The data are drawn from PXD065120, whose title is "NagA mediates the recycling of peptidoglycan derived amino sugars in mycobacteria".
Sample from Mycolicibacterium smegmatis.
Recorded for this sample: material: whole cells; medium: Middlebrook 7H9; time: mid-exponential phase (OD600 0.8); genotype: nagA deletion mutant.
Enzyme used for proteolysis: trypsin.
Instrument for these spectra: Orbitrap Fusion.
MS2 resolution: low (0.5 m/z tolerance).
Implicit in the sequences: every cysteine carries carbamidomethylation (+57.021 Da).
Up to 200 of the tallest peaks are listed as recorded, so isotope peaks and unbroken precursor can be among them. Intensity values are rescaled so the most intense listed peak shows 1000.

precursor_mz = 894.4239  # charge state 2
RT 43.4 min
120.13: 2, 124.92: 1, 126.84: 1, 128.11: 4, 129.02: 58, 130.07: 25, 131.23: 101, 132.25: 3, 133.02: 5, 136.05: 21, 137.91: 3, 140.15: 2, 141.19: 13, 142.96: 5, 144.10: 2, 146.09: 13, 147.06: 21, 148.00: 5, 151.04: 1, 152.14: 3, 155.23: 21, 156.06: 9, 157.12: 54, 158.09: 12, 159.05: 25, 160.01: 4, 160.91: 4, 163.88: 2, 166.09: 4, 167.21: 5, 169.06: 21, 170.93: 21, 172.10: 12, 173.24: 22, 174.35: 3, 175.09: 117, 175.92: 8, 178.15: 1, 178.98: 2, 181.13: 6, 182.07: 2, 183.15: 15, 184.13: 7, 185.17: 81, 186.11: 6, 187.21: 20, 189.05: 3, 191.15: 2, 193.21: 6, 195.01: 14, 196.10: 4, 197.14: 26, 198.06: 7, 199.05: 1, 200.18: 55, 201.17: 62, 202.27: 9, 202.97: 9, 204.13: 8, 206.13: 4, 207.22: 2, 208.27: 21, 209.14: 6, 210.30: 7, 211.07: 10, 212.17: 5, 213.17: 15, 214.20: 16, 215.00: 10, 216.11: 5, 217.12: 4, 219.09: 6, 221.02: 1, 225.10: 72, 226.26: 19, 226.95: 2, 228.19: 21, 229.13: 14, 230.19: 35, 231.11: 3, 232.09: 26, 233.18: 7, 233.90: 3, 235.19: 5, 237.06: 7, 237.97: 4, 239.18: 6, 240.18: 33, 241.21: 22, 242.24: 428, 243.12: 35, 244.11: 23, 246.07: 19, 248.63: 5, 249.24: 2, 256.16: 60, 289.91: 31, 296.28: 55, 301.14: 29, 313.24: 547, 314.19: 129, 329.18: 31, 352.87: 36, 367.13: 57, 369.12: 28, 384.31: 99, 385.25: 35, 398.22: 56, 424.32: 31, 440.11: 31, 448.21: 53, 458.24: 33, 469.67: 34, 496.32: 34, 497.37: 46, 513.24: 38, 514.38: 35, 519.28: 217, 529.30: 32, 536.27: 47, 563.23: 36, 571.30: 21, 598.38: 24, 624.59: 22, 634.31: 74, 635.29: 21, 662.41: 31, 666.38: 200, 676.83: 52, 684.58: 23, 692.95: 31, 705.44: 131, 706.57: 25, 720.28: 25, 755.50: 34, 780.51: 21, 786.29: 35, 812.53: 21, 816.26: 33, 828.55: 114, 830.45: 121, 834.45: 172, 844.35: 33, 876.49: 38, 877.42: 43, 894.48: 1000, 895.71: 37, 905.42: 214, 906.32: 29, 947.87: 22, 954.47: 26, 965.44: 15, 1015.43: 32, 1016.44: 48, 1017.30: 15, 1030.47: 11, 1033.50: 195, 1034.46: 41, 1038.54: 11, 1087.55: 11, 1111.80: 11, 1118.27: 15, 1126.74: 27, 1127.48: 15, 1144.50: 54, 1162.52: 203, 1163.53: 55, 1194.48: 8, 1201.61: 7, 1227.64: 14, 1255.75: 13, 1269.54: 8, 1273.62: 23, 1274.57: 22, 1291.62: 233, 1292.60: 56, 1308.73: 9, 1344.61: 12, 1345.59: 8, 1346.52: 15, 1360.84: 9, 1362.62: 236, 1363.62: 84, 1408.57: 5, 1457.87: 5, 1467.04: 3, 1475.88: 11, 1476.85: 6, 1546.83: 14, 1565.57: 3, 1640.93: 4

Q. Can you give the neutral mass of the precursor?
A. Result 1786.833 Da; calc: (m/z − 1.00728) × 2.

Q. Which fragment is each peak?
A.
- y1 +R, 175.09
- y4 +SAD, 448.21
- y5 +A, 519.28
- y6 +D, 634.31
- y7 +A, 705.44
- y8 +E, 834.45
- y9 +A, 905.42
- y10 +Q, 1033.50
- y11 +E, 1162.52
- y12 +E, 1291.62
- y13 +A, 1362.62
- y15 +AL, 1546.83
- b2 +LQ, 242.24
- b3 +A, 313.24
- b5 +LA, 497.37
- b7 +EE, 755.50
- b9 +QA, 954.47
- y1-H2O, 157.12
- y10-H2O, 1015.43
- y10-NH3, 1016.44
- y11-H2O, 1144.50
- y12-H2O, 1273.62
- y13-H2O, 1344.61
- b2-NH3, 225.10
- b3-NH3, 296.28
- a2, 214.20
- a4, 398.22
- a6, 598.38
- y6 M+1, 635.29
- y7 M+1, 706.57
- y9 M+1, 906.32
- y10-NH3 M+1, 1017.30
- y10 M+1, 1034.46
- y11 M+1, 1163.53
- y12 M+1, 1292.60
- y13 M+1, 1363.62

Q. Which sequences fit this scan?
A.
1. LQALAEEQAEADASADR, secure

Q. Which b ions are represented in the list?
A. b2, b3, b5, b7 and b9.

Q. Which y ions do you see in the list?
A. y1, y4, y5, y6, y7, y8, y9, y10, y11, y12, y13 and y15.

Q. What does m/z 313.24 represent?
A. m/z 313.24 is identified as b3, representing the first 3 residues (LQA), charge 1+.

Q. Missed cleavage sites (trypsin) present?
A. Count: 0.